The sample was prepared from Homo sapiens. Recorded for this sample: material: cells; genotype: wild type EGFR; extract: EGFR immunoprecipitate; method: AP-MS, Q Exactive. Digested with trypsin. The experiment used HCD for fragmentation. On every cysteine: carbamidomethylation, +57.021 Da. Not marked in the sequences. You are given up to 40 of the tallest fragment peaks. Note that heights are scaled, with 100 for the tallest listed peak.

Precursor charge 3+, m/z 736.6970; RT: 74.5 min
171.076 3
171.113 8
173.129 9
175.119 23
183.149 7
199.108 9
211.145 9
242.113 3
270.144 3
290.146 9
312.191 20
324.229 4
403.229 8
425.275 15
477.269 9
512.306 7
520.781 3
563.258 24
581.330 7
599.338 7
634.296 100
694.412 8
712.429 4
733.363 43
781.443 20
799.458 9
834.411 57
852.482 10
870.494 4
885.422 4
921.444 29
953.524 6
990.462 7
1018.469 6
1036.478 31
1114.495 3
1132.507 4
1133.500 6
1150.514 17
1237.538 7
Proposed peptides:
  TPLLSSLSATSNN(deam)STVACIDR [probable]
  TPLLSSLSATSN(deam)NSTVACIDR [unlikely]
The peaks do not settle the modification site.
Modified residues: deamidation on N13
Elemental formula: C90H154N26O36S
Calculated monoisotopic mass: 2207.0740 Da
Share of listed intensity explained: 91%
Source protein: Epidermal growth factor receptor (EGFR, P00533)
Position in protein: 1032-1052
Neutral mass: 2207.069 Da
Assignments under the best match: 175.119 y1, 290.146 y2, 403.229 y3, 563.258 y4, 634.296 y5, 733.363 y6, 834.411 y7, 921.444 y8, 1036.478 y9, 1150.514 y10, 1237.538 y11, 199.108 b2, 312.191 b3, 425.275 b4, 512.306 b5, 599.338 b6, 712.429 b7, 799.458 b8, 870.494 b9, 1018.469 y9-18, 1132.507 y10-18, 581.330 b6-18, 694.412 b7-18, 781.443 b8-18, 852.482 b9-18, 953.524 b10-18, 171.113 a2, 183.149 PL-28 internal, 211.145 PL internal, 324.229 PLL internal